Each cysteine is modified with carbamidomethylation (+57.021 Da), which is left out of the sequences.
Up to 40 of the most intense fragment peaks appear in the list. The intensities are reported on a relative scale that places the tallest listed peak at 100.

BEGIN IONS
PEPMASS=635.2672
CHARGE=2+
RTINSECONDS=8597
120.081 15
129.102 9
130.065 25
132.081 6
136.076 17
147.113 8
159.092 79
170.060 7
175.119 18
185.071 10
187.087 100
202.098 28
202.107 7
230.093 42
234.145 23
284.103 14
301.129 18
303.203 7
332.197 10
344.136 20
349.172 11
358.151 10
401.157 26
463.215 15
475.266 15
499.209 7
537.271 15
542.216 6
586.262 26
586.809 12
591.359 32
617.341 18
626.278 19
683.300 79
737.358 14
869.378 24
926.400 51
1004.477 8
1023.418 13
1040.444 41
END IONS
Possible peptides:
* (carb)-WNGWGYNDSK [high]
Mods: carbamylation on the N-terminus | Chemical formula: C57H72N16O18 | Precursor mass error: -0.9 ppm | Intensity explained: 59% | Protein: Alkyldihydroxyacetonephosphate synthase, peroxisomal (AGPS, O00116) | Neutral mass: 1268.520 Da | Order taken from the database: none
What each peak is: y(1) = 147.113, y(2) = 234.145, y(3) = 349.172, y(4) = 463.215, y(5) = 626.278, y(6) = 683.300, y(7) = 869.378, y(8) = 926.400, y(9) = 1040.444, b(1) = 230.093, b(2) = 344.136, b(3) = 401.157, y(1)-H2O = 129.102, y(9)-NH3 = 1023.418, a(1) = 202.098, int. GWG = 301.129, int. NGW = 358.151, imm. Y = 136.076, imm. W = 159.092

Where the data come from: Organism: Homo sapiens. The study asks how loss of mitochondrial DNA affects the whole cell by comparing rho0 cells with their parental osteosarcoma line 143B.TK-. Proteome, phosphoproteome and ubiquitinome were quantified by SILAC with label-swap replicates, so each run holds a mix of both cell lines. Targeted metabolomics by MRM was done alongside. Sample details: material: cells; strain: 143B.TK- and its rho0 derivative (mixed); method: SILAC labelling, Q Exactive; silac mix: rho0 cells versus parental 143B.TK- cells. The digestion used trypsin. The technique used to fragment the peptides was HCD.